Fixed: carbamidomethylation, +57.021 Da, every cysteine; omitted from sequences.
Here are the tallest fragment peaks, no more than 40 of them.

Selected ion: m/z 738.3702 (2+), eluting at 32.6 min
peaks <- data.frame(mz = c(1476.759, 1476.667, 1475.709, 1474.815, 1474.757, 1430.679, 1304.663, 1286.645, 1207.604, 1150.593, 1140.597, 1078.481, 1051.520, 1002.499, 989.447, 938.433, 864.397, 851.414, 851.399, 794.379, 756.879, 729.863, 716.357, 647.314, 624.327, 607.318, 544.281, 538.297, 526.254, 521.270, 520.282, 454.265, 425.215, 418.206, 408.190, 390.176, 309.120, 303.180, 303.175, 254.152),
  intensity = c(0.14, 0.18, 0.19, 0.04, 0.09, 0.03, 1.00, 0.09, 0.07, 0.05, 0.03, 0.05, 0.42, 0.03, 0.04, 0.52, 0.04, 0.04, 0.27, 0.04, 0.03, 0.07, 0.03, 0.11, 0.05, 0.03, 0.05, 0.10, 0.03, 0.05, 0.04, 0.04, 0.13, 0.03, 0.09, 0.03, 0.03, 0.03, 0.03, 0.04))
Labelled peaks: 303.18 [y2] | 418.21 [y3] | 647.31 [y5] | 794.38 [y6] | 851.40 [y7] | 938.43 [y8] | 1051.52 [y9] | 526.25 [y9++] | 1150.59 [y10] | 1207.60 [y11] | 1304.66 [y12] | 425.22 [b5] | 538.30 [b6] | 1286.65 [y12-H2O] | 309.12 [b4-NH3] | 408.19 [b5-NH3] | 520.28 [b6-H2O] | 521.27 [b6-NH3] | 607.32 [b7-H2O] | 729.86 [p-NH3++] | 254.15 [int. PGV] | 454.27 [int. PGVIS]
ID: GNPGVISGFTQDQR
Probability correct: 0.99
Chemical formula: C62H98N20O22
Explained intensity: 75%
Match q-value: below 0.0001
Source protein: M13 family peptidase (D1632_14295, A0A3M7L7M8)
Position in protein: 605-618
Measured neutral mass: 1474.726 Da
Order taken from the database: G1-N2, T10-Q11, Q13-R14

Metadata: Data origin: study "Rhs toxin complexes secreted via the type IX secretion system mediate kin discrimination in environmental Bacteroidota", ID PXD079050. Biological source: Chryseobacterium nematophagum. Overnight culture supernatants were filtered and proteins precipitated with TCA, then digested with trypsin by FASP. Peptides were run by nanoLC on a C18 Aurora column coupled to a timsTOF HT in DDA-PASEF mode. Conditions of this sample: material: culture supernatant (secreted proteins); time: overnight culture; extract: TCA precipitation. The proteins underwent trypsin digestion. Analysis was carried out on timsTOF HT.